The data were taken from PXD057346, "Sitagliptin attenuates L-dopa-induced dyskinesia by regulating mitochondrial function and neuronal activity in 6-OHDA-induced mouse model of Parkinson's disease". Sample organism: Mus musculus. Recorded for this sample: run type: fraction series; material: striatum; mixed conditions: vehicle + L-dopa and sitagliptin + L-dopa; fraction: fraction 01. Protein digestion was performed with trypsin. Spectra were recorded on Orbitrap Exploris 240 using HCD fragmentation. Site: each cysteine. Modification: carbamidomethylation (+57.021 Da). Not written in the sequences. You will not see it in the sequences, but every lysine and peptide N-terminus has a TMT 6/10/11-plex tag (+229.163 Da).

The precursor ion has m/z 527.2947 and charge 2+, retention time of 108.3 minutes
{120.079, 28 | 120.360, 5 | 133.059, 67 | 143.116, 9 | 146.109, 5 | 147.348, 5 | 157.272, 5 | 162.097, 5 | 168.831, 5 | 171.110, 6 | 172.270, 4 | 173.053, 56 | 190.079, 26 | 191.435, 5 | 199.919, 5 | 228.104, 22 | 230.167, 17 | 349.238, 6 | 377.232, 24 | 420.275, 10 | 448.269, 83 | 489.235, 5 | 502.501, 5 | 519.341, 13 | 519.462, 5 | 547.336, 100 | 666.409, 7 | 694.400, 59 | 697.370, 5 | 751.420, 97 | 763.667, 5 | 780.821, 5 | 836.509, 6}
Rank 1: FAVFGLGN (confidence 99%)
PTMs: only the fixed ones; Formula: C48[13C]4H77N10[15N]O12; Error: -10.4 ppm; Explained intensity: 86%; Backbone bonds with an ion: 7 of 7; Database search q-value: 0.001; Protein match: NADPH--cytochrome P450 reductase (Por, P37040); Neutral mass: 1052.575 Da
What each peak is:
{120.079, 28 [immonium F] | 120.360, 5 [unassigned] | 133.059, 67 [y1] | 143.116, 9 [internal AV-CO] | 146.109, 5 [unassigned] | 147.348, 5 [unassigned] | 157.272, 5 [unassigned] | 162.097, 5 [unassigned] | 168.831, 5 [unassigned] | 171.110, 6 [internal AV] | 172.270, 4 [unassigned] | 173.053, 56 [y2-NH3] | 190.079, 26 [y2] | 191.435, 5 [unassigned] | 199.919, 5 [unassigned] | 228.104, 22 [unassigned] | 230.167, 17 [tag ion] | 349.238, 6 [a1] | 377.232, 24 [b1] | 420.275, 10 [a2] | 448.269, 83 [b2] | 489.235, 5 [unassigned] | 502.501, 5 [unassigned] | 519.341, 13 [a3] | 519.462, 5 [unassigned] | 547.336, 100 [b3] | 666.409, 7 [a4] | 694.400, 59 [b4] | 697.370, 5 [unassigned] | 751.420, 97 [b5] | 763.667, 5 [unassigned] | 780.821, 5 [unassigned] | 836.509, 6 [unassigned]}